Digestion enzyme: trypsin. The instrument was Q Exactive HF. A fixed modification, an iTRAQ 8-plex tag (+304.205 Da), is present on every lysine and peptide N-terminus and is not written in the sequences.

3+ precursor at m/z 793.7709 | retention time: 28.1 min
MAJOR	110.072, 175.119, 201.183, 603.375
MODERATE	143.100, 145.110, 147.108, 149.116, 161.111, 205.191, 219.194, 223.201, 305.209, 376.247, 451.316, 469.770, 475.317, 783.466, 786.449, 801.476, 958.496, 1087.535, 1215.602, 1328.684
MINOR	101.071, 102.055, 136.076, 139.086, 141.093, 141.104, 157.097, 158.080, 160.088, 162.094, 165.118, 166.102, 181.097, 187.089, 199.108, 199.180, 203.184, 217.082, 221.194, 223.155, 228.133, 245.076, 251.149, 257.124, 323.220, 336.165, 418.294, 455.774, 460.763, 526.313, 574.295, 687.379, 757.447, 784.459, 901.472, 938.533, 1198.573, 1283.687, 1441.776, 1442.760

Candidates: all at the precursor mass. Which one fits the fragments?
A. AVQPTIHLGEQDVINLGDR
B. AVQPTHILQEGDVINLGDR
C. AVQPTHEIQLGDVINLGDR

B
Number of matched b and y ions: 12 for A, 17 for B and 13 for C.

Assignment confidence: 0.99
Interpreted peaks:
110.07,H immonium
603.38,b3
175.12,y1
801.48,b5
1328.68,y12
376.25,b1
469.77,b6²⁺
475.32,b2
786.45,y7
958.50,y9
1215.60,y11
783.47,b5-H2O
1087.54,y10
1198.57,y11-NH3
101.07,Q immonium
938.53,b6
223.16,HI-CO internal
460.76,b6-H2O²⁺
687.38,y6
1441.78,y13
574.30,y5
336.17,PTH internal
526.31,b7²⁺
251.15,HI internal
102.06,E immonium
784.46,b5-NH3
181.10,PT-H2O internal
228.13,VQ internal
901.47,y8
199.11,PT internal